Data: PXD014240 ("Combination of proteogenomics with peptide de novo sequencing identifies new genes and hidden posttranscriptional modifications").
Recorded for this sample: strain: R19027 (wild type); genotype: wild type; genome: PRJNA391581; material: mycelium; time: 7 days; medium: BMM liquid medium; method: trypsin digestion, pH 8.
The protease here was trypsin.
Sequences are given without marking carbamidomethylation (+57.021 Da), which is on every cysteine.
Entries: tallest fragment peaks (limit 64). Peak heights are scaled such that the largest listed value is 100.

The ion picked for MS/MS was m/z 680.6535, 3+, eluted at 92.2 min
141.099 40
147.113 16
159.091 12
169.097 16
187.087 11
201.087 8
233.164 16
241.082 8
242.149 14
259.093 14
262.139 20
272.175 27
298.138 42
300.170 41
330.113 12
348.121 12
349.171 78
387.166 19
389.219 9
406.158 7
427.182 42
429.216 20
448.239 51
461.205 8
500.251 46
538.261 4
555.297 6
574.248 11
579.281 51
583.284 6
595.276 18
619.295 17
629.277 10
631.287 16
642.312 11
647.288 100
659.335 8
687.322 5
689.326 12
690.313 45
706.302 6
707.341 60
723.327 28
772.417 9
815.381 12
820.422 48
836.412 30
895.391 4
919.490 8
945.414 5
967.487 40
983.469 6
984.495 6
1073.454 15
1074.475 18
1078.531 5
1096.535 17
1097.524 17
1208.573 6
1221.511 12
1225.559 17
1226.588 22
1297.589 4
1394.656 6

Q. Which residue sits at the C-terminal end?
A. Lysine, K.

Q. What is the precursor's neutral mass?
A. The expression (m/z − 1.00728) × 3 evaluates to 2038.939 Da.

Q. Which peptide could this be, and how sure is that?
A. LWEAM[Oxidation]PAEEFIQMVSDK, confident

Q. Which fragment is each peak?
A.
147.113	y1+
262.139	y2+
349.171	y3+
448.239	y4+
579.281	y5+
707.341	y6+
820.422	y7+
967.487	y8+
1096.535	y9+
1225.559	y10+
300.170	b2+
429.216	b3+
500.251	b4+
647.288	b5+
815.381	b7+
1073.454	b9+
689.326	y6-H2O+
690.313	y6-NH3+
1078.531	y9-H2O+
583.284	b5-CH4SO+
629.277	b5-H2O+
272.175	a2+
169.097	PA internal
201.087	EA internal
241.082	EE-H2O internal
242.149	IQ internal
259.093	EE internal
298.138	PAE internal
330.113	EAM[Oxidation]-H2O internal
348.121	EAM[Oxidation] internal
387.166	WEA internal
389.219	FIQ internal
406.158	EEF internal
427.182	PAEE internal
574.248	PAEEF internal
159.091	immonium W

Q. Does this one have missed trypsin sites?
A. It has none.

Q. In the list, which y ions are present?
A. y1, y2, y3, y4, y5, y6, y7, y8, y9 and y10.